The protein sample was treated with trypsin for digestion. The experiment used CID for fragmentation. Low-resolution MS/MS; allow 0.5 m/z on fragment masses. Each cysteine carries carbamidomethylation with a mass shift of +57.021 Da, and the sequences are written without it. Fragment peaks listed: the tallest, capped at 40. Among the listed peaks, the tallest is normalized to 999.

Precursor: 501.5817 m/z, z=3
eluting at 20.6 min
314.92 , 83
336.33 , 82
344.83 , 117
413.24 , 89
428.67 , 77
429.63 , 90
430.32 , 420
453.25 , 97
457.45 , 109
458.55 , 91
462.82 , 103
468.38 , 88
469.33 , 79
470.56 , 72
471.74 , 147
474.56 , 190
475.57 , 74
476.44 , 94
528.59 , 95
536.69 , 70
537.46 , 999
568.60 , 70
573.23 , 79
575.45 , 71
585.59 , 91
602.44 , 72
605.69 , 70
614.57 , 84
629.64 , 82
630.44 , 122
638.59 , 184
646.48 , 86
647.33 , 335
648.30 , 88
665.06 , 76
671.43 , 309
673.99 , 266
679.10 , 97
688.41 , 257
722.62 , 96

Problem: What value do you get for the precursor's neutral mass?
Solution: 1501.723 Da, found by subtracting 1.00728 from the m/z and multiplying the difference by 3.

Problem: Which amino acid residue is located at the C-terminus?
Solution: Arginine (R).

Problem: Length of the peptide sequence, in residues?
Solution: Residues: 13.

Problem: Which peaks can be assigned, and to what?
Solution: y5^2 at 344.83, b4-17 at 413.24, b4 at 430.32, y8^2 at 457.45, y9^2 at 537.46, y11^2 at 638.59, b6 at 647.33, b6 isotope at 648.30, y5-17 at 671.43, y12^2 at 673.99, y5 at 688.41

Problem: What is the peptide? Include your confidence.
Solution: RASDCGPAPYRPR
Probability correct: 99%

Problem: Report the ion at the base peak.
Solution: m/z 537.46 is due to y9^2, that is, the last 9 residues (CGPAPYRPR), charge 2+.

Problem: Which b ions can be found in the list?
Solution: b4 and b6.

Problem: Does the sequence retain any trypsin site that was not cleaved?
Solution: The count is 1, after R1.